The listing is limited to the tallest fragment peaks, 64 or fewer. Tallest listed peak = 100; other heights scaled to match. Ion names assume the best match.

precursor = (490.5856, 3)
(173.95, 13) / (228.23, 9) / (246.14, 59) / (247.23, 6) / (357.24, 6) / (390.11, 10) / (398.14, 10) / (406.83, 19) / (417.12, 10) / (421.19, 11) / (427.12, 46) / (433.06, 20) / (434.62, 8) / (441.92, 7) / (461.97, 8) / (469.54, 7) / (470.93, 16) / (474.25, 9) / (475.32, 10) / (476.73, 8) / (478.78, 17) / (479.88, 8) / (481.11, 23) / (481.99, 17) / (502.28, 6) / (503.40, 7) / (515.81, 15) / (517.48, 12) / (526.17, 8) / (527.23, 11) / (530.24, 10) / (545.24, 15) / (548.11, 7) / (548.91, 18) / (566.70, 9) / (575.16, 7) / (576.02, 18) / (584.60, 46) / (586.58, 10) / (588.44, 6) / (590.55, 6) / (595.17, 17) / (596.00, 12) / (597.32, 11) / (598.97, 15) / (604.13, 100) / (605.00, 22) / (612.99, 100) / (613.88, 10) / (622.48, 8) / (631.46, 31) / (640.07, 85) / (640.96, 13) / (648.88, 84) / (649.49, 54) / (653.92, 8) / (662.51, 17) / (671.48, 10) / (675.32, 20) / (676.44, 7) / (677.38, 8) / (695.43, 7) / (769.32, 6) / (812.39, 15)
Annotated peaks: 173.95 b1; 228.23 y2-H2O; 246.14 y2; 357.24 y3-H2O; 406.83 y7++; 417.12 b3; 470.93 y8++; 474.25 y4; 502.28 a4; 527.23 y9++; 530.24 b4; 548.11 b9++; 584.60 y10++; 588.44 y5; 612.99 b10++; 648.88 y11++; 662.51 b11++; 675.32 y6; 676.44 y6 iso1; 812.39 y7
Hits:
- (+42.01)-MENIKHSNVEVK (99%)
Modifications: acetylation on the N-terminus; Theoretical neutral mass: 1468.7344 Da; Intensity explained: 38%; Bonds covered: 11 of 11; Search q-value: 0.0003; Neutral mass: 1468.735 Da

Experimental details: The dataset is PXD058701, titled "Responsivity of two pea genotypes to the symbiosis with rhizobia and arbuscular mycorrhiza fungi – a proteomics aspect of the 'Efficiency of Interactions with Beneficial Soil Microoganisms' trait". Derived from Lathyrus oleraceus. Sample conditions: strain: k-3358 (low responsive); material: root; treatment: non-inoculated control; time: 4 weeks growth; medium: non-sterile soil. Cleaved with trypsin. Acquisition details: instrument LTQ Orbitrap, fragmentation CID. Fragment m/z values are accurate only to about 0.5.